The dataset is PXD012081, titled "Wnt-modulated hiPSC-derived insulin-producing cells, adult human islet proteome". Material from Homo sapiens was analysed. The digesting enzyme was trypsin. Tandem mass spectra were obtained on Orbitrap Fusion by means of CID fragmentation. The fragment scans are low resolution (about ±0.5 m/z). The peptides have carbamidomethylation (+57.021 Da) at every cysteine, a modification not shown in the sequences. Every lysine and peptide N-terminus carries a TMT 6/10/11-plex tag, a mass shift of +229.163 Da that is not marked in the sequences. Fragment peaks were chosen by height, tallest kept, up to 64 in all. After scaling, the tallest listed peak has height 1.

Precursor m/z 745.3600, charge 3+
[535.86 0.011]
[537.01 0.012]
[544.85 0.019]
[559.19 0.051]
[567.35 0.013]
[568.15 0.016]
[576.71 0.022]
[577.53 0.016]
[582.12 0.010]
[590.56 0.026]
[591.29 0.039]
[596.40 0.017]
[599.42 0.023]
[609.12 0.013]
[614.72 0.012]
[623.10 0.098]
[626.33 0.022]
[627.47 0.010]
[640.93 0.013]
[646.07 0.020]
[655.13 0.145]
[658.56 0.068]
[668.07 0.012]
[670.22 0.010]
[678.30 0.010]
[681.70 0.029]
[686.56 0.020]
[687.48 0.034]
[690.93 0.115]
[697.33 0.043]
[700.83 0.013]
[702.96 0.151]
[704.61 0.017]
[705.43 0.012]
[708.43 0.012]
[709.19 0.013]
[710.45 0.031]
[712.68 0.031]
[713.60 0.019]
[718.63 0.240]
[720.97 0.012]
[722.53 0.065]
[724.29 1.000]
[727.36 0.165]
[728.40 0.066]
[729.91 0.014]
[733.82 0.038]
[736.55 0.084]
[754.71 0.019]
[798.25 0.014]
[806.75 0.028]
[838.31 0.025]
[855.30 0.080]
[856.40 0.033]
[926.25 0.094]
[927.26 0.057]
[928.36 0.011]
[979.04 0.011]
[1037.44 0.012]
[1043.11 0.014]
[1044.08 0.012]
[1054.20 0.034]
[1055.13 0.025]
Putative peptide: M(ox)NYM(ox)QNHQAGAPAPSLSR
Estimated confidence: probable, 90%
Other possibilities: none
Mods: oxidation on M1 and oxidation on M4
Elemental formula: C90[13C]4H149N28[15N]O30S2
Calculated monoisotopic mass: 2233.0571 Da
Precursor mass error: +0.5 ppm
Matched intensity: 27%
Organism: Homo sapiens
Labelled peaks: y(5)+ (559.19); y(7)+ (727.36); y(9)+ (855.30); y(10)+ (926.25); b(8)++ (655.13); b(10)++ (718.63); y(7)+ isotope (728.40); y(9)+ isotope (856.40); y(10)+ isotope (927.26)